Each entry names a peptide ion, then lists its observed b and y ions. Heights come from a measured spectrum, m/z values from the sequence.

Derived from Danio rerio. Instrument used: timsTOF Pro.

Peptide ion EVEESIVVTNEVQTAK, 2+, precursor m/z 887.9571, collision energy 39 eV
(229.118,58) (b2)
(319.198,52) (y3)
(358.161,36) (b3)
(447.256,63) (y4)
(487.203,91) (b4)
(546.325,23) (y5)
(574.235,47) (b5)
(675.367,14) (y6)
(687.320,100) (b6)
(786.388,70) (b7)
(789.410,73) (y7)
(885.456,40) (b8)
(890.458,37) (y8)
(986.504,25) (b9)
(989.526,78) (y9)
(1088.595,15) (y10)
(1201.679,28) (y11)
(1417.753,30) (y13)

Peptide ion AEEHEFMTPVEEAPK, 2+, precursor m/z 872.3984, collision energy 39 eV
(244.166,47) (y2)
(444.245,98) (y4)
(467.188,92) (b4)
(573.288,35) (y5)
(596.231,70) (b5)
(743.299,17) (b6)
(769.409,100) (y7)
(870.457,58) (y8)
(874.340,36) (b7)
(975.388,33) (b8)
(1001.497,39) (y9)
(1148.566,50) (y10)
(1300.551,38) (b11)

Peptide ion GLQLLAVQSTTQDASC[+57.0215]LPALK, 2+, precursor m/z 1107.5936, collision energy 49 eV
(260.197,35) (y2)
(299.171,32) (b3)
(331.234,21) (y3)
(412.255,41) (b4)
(428.287,100) (y4)
(525.340,36) (b5)
(541.371,35) (y5)
(596.377,49) (b6)
(695.445,35) (b7)
(701.401,33) (y6)
(788.433,12) (y7)
(823.504,24) (b8)
(859.471,11) (y8)
(910.536,22) (b9)
(974.498,22) (y9)
(1102.556,26) (y10)
(1203.604,12) (y11)
(1240.690,12) (b12)
(1391.683,6) (y13)

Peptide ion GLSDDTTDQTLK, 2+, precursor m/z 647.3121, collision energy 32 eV
(361.245,59) (y3)
(373.172,69) (b4)
(488.199,63) (b5)
(489.303,19) (y4)
(589.246,66) (b6)
(604.330,100) (y5)
(705.378,83) (y6)
(805.321,63) (b8)
(806.425,19) (y7)
(921.452,78) (y8)
(1036.479,58) (y9)
(1123.511,100) (y10)

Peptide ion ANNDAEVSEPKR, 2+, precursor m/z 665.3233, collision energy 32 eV
(300.130,17) (b3)
(303.214,9) (y2)
(400.267,62) (y3)
(415.157,28) (b4)
(486.194,24) (b5)
(529.309,22) (y4)
(615.237,21) (b6)
(616.341,100) (y5)
(714.305,31) (b7)
(715.410,43) (y6)
(801.337,13) (b8)
(844.452,30) (y7)
(915.489,30) (y8)
(930.380,14) (b9)
(1030.516,26) (y9)
(1144.559,4) (y10)